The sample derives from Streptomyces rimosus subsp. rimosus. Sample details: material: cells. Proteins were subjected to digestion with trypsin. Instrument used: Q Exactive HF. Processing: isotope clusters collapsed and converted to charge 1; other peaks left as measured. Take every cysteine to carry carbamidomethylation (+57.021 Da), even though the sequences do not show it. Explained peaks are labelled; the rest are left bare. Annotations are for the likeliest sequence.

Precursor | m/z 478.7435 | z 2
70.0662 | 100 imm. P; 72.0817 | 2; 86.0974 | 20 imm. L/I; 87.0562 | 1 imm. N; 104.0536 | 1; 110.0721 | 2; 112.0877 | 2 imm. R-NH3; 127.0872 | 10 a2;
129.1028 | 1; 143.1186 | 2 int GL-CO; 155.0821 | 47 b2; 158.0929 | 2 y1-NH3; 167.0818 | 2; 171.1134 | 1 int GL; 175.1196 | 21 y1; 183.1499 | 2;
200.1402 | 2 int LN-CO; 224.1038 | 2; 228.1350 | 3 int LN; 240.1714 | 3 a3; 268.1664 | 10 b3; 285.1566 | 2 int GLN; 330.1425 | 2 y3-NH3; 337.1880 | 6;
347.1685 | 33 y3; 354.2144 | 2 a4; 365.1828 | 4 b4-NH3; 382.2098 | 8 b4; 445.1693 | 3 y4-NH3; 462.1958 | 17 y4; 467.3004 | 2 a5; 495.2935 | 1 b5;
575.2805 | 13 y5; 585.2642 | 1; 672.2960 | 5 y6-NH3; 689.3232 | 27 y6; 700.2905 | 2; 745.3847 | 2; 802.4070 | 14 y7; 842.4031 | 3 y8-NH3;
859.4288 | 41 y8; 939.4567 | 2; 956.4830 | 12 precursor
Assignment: PGLNIDGDR (secure, 99%)
Mods: none | Calculated monoisotopic mass: 955.4723 Da | Taxon: Streptomyces rimosus | Precursor neutral mass: 955.472 Da | Termini: one end was not made by the enzyme | Order not shown by the fragments: G7-D8